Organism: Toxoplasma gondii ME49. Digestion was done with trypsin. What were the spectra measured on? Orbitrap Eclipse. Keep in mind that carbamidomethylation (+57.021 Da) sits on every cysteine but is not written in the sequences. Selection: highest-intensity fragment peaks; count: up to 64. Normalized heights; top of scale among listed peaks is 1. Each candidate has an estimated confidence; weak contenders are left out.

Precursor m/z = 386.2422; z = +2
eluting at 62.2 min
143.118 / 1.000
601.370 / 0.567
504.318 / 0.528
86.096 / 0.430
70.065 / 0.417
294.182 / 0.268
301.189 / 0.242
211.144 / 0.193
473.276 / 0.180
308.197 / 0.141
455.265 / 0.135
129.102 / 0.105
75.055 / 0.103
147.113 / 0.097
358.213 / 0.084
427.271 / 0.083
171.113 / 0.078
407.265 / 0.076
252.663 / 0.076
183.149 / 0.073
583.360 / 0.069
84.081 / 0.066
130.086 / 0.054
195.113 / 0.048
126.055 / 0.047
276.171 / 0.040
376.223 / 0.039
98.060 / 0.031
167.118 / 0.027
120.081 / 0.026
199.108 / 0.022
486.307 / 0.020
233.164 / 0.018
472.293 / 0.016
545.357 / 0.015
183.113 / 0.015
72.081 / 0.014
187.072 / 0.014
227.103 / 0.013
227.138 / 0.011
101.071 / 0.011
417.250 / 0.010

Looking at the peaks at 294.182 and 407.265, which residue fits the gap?
The distance between the peaks is 113.083, which fits the residue mass of leucine or isoleucine (L/I), 113.084.

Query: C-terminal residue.
K (lysine).

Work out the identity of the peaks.
70.065 → P immonium
84.081 → K-NH3 immonium
86.096 → L/I immonium
120.081 → F immonium
129.102 → y1-H2O
130.086 → y1-NH3
143.118 → a2
147.113 → y1
167.118 → internal-PP-CO
171.113 → b2
183.149 → internal-IP-CO
195.113 → internal-PP
211.144 → internal-IP
252.663 → y4++
276.171 → y2-H2O
294.182 → y2
301.189 → y5++
308.197 → internal-IPP
358.213 → internal-PLF
407.265 → y3
455.265 → internal-PPLF
486.307 → y4-H2O
504.318 → y4
601.370 → y5

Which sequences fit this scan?
GIPPLFK
Posterior probability: 0.99
Could also be: nothing close

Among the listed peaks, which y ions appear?
y1, y2, y3, y4 and y5.

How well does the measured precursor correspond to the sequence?
The calculated m/z comes out at 386.2418, for an error of +1.0 ppm.